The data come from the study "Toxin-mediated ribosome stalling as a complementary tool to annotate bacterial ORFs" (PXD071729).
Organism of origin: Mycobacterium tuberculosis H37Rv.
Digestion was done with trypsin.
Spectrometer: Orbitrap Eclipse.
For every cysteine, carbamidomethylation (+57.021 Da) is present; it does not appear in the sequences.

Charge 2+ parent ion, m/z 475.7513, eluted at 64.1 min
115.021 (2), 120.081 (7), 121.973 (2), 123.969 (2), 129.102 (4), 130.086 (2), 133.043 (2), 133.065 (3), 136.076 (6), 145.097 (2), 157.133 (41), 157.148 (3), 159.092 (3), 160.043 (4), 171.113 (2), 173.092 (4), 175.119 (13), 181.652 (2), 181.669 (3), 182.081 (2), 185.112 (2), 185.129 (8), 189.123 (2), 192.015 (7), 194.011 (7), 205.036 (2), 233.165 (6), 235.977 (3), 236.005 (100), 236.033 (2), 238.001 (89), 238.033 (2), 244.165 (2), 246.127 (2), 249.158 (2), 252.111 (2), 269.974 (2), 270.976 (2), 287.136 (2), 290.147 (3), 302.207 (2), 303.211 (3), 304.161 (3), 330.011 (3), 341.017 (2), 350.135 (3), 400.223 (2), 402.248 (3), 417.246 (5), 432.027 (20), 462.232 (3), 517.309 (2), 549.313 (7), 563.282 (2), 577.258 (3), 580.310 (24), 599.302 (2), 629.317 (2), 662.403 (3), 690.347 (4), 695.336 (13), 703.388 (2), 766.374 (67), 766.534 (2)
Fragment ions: immonium Y at 136.076 | a2 at 157.133 | y1 at 175.119 | b2 at 185.129 | y2-NH3 at 287.136 | y2 at 304.161 | int. ADY at 350.135 | y3-NH3 at 400.223 | y3 at 417.246 | y4-NH3 at 563.282 | y4 at 580.310 | y5 at 695.336 | y6 at 766.374
Possible identities:
1) AIADYLER (99%)
Chemical formula: C42H67N11O14
Monoisotopic mass: 949.4869 Da
Precursor mass error: +1.2 ppm
Bonds covered: 6 of 7
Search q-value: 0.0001
Residues whose order the peaks leave open: A1-I2